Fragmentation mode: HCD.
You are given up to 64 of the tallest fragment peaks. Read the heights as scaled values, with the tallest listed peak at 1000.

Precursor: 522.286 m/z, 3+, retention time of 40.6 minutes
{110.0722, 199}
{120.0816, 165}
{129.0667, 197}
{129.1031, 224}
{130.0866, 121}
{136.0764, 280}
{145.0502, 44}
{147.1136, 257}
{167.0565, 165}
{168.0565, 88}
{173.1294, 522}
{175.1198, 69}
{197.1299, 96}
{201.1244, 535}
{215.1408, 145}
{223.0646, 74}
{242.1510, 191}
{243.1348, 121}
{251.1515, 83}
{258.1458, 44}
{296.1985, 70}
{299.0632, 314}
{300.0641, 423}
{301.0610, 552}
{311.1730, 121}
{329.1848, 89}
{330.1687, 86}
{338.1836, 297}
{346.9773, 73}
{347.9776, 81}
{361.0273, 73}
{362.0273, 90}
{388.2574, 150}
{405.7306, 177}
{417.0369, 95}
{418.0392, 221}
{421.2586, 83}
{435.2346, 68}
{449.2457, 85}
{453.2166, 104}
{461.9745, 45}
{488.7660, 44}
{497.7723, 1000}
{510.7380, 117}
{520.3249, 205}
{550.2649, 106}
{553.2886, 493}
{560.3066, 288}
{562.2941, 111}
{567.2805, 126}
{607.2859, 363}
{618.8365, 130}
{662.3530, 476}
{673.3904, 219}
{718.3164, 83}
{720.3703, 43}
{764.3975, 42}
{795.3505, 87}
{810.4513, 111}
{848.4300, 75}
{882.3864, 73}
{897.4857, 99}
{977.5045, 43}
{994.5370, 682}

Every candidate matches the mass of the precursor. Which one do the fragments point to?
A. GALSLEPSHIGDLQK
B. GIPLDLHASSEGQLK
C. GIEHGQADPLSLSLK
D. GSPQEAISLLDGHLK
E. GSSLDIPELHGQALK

Choice A, GALSLEPSHIGDLQK.

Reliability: very high
Annotated peaks:
* 110.07 = immonium H
* 129.07 = b2
* 129.10 = y1-H2O
* 130.09 = y1-NH3
* 147.11 = y1
* 173.13 = int. LS-CO
* 201.12 = int. LS
* 215.14 = int. LE-CO
* 242.15 = b3
* 243.13 = int. LE
* 251.15 = int. HI
* 258.15 = y2-NH3
* 311.17 = b4-H2O
* 329.18 = b4
* 330.17 = int. SLE
* 338.18 = int. SHI
* 388.26 = y3
* 405.73 = y7(2+)
* 435.23 = int. PSHI
* 449.25 = y8(2+)
* 488.77 = y9-H2O(2+)
* 497.77 = y9(2+)
* 553.29 = y10-H2O(2+)
* 560.31 = y5
* 562.29 = y10(2+)
* 607.29 = int. PSHIGD
* 618.84 = y11(2+)
* 662.35 = y12(2+)
* 673.39 = y6
* 810.45 = y7
* 897.49 = y8
* 977.50 = y9-NH3
* 994.54 = y9